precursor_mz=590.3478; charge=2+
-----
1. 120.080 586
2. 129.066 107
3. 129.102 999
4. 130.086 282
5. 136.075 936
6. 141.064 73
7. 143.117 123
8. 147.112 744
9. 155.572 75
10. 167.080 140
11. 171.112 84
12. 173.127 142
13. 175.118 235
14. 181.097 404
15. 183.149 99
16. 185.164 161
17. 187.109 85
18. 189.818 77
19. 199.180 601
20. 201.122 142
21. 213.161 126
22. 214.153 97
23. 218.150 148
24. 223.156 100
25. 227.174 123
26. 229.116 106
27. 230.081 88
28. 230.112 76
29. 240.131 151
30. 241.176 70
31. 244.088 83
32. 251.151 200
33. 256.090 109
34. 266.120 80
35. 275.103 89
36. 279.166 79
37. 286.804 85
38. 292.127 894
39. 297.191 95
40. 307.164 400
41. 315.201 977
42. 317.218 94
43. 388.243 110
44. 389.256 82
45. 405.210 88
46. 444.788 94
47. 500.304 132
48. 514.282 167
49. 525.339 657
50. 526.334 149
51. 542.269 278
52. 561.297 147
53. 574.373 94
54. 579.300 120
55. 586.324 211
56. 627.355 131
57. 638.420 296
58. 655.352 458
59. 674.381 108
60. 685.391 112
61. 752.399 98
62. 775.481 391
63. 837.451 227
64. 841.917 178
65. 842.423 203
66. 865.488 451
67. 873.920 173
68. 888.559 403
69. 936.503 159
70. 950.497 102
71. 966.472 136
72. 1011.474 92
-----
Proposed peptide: YQIHLPLPAK
Estimated probability: 99%
Modified residues: none; Elemental formula: C57H90N14O13; Error: -0.1 ppm; Explained intensity: 56%; Backbone bonds with an ion: 8 of 9; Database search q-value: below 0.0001; From protein: 26S proteasome regulatory subunit 7 (rpt-1, Q18787); Position in protein: 149-158; Protein's organism: Caenorhabditis elegans; Measured neutral mass: 1178.681 Da; Order taken from the database: Y1-Q2
Peaks accounted for: 129.102 (y1-H2O); 130.086 (y1-NH3); 136.075 (Y immonium); 147.112 (y1); 201.122 (y2-NH3); 218.150 (y2); 223.156 (internal IH-CO); 251.151 (internal IH); 275.103 (b2-NH3); 292.127 (b2); 297.191 (y3-H2O); 315.201 (y3); 388.243 (y7 2+); 405.210 (b3); 444.788 (y8 2+); 500.304 (y9-NH3 2+); 525.339 (y5); 542.269 (b4); 627.355 (a5); 638.420 (y6); 655.352 (b5); 752.399 (b6); 775.481 (y7); 865.488 (b7); 888.559 (y8)

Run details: The sample originates from Caenorhabditis elegans. Proteins were proteolysed with trypsin. Spectra were recorded on Orbitrap Exploris 480 using HCD fragmentation.